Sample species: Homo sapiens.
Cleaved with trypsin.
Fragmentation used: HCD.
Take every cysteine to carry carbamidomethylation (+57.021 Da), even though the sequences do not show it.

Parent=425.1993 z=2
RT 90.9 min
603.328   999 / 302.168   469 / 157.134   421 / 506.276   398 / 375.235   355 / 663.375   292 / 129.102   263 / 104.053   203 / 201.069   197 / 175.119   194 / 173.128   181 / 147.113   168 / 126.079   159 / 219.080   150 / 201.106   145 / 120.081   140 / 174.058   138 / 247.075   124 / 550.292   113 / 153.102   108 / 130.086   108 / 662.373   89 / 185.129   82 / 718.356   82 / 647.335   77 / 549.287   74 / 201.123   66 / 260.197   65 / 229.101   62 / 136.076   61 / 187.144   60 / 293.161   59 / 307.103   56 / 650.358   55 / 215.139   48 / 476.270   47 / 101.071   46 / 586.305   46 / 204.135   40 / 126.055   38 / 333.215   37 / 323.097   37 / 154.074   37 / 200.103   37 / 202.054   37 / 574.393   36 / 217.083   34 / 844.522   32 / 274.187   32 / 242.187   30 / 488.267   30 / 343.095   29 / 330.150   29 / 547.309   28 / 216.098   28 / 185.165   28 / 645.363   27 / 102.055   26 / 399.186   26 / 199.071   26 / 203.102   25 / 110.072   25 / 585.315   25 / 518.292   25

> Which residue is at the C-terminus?
Arginine [R].

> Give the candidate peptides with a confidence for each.
MDPMTVR
Probability: 0.99

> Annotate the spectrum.
Imm-M (104.053), int(TV-CO) (173.128), y(1) (175.119), int(PM-CO) (201.106), int(TV) (201.123), a(2) (219.080), int(PM) (229.101), b(2) (247.075), y(2) (274.187), y(5)-H2O²⁺ (293.161), y(5)²⁺ (302.168), int(PMT) (330.150), y(3) (375.235), y(4)-H2O (488.267), y(4) (506.276), y(5)-H2O (585.315), y(5)-NH3 (586.305), y(5) (603.328), y(6) (718.356)

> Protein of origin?
G protein-regulated inducer of neurite outgrowth 1 (GPRIN1, Q7Z2K8), residues 201 to 207.

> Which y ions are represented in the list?
y1, y2, y3, y4, y5 and y6.

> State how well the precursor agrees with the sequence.
Computed m/z 425.2015, giving -5.2 ppm error.

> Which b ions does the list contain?
b2.